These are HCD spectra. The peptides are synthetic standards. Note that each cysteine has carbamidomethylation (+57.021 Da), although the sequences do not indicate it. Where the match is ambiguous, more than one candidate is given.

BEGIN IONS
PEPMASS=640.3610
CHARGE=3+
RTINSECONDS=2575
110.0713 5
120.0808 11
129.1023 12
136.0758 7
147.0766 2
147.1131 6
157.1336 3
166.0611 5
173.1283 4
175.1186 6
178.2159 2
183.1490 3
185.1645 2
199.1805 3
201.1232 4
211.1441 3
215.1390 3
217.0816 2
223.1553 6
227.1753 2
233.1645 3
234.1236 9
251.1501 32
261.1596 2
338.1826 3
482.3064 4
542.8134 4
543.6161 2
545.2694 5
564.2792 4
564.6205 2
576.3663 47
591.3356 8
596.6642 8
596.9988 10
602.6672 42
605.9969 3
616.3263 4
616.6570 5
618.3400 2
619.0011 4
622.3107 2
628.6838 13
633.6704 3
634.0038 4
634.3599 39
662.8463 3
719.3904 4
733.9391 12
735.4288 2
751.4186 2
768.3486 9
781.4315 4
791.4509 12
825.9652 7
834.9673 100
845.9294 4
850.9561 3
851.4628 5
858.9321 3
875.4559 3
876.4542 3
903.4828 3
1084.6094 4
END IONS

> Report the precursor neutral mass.
1918.061 Da; that is (m/z − 1.00728) times 3.

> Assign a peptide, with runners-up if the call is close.
LHSDSLDSRLSILPPLR, near certain

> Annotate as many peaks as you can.
110.0713 imm(H), 173.1283 int. SL-CO, 175.1186 y1, 183.1490 int. LP-CO, 199.1805 int. IL-CO, 201.1232 int. SL, 211.1441 int. LP, 223.1553 a2, 227.1753 int. IL, 251.1501 b2, 338.1826 b3, 482.3064 y4, 576.3663 y10^2, 602.6672 y16^3, 634.3599 precursor-H2O^3, 662.8463 b12^2, 719.3904 b13^2, 733.9391 y13^2, 768.3486 b7, 791.4509 y14^2, 825.9652 y15-H2O^2, 834.9673 y15^2